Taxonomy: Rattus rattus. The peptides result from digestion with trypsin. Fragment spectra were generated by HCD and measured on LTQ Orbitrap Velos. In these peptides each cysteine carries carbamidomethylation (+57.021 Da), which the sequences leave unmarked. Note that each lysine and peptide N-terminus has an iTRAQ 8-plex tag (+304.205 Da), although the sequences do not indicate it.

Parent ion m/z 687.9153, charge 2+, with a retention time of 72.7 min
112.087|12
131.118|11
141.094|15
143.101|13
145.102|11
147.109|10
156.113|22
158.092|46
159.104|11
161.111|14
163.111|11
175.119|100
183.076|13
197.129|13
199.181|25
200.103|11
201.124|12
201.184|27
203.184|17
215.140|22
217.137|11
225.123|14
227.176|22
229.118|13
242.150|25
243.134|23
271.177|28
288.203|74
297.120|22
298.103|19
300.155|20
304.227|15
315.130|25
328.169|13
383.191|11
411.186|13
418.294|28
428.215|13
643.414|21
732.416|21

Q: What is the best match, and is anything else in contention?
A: LQADLLELR (confidence 0.99)

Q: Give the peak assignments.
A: 175.119 = y1+ +R, 288.203 = y2+ +L, 643.414 = y5+ +LLE, 418.294 = b1+ +L, 732.416 = b4+ +QAD, 158.092 = y1-NH3+, 271.177 = y2-NH3+, 300.155 = int(ADL), 315.130 = int(QAD), 428.215 = int(QADL), 112.087 = Imm-R-NH3

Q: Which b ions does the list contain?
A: b1 and b4.